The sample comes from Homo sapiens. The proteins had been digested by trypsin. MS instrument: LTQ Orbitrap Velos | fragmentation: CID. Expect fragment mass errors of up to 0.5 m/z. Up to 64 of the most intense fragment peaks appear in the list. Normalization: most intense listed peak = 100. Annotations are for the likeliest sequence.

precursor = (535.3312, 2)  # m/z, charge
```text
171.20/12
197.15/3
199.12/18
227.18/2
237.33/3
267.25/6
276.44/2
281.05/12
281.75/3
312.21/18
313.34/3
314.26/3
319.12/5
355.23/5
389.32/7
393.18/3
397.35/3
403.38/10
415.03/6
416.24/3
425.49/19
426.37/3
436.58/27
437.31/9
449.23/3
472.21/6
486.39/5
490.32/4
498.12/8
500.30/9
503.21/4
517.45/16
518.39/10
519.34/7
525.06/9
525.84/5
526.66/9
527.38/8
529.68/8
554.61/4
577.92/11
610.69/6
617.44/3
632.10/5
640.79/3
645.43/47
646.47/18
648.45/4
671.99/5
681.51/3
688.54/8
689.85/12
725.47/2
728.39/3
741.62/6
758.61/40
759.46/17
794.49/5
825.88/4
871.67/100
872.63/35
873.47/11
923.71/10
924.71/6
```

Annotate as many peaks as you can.
171.20 a2 | 312.21 b3 | 389.32 y3 | 425.49 b4 | 426.37 b4 13C | 436.58 y7++ | 517.45 y4 | 526.66 precursor-H2O++ | 645.43 y5 | 646.47 y5 13C | 681.51 b6 | 741.62 y6-NH3 | 758.61 y6 | 759.46 y6 13C | 871.67 y7 | 872.63 y7 13C | 923.71 b8 | 924.71 b8 13C

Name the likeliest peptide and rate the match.
- VVLIQQLEK (secure, 99%)

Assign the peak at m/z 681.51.
m/z 681.51 is due to b6, that is, the first 6 residues (VVLIQQ), charge 1+.